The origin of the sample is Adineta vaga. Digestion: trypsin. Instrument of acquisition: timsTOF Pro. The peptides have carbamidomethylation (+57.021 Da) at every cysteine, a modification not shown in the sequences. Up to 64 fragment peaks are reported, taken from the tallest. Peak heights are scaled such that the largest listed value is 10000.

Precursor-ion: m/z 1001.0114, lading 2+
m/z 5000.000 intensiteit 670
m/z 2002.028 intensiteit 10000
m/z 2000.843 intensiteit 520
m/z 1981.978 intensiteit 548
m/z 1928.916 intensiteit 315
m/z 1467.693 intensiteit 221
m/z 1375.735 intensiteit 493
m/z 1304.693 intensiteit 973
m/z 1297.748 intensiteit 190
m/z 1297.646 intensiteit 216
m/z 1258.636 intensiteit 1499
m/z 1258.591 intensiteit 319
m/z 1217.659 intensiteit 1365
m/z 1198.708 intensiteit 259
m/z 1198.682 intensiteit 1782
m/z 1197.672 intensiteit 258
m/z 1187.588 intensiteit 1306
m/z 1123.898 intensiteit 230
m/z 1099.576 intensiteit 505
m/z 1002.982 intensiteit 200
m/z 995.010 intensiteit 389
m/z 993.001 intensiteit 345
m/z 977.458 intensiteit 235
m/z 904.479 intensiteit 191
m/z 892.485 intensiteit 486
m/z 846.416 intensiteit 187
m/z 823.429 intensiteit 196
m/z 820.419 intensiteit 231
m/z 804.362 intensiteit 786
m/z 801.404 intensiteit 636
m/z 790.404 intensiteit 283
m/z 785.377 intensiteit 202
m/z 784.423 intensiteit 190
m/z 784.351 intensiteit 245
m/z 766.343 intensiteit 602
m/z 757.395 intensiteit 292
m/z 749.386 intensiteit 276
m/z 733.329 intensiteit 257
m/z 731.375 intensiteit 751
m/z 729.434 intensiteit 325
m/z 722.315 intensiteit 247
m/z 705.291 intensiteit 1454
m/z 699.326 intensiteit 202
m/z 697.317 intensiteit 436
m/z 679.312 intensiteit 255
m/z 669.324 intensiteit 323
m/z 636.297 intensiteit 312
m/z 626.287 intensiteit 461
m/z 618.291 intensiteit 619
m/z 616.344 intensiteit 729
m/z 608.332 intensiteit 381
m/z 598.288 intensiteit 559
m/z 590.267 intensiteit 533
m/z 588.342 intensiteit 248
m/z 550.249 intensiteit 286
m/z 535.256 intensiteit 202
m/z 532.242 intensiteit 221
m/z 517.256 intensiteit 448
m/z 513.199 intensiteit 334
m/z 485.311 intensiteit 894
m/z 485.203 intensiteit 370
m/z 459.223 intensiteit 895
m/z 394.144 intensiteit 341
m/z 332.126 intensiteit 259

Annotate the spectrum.
332.126 [b(3)-H2O+], 485.203 [a(4)+], 485.311 [y(4)+], 513.199 [b(4)+], 598.288 [a(5)+], 616.344 [y(5)+], 626.287 [b(5)+], 669.324 [a(6)+], 679.312 [b(6)-H2O+], 697.317 [b(6)+], 729.434 [y(6)+], 766.343 [b(7)-H2O+], 784.351 [b(7)+], 892.485 [y(7)+], 1217.659 [y(10)+], 1304.693 [y(11)+], 1375.735 [y(12)+]

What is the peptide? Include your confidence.
FDSYLASPDLYIMPQLK (99%)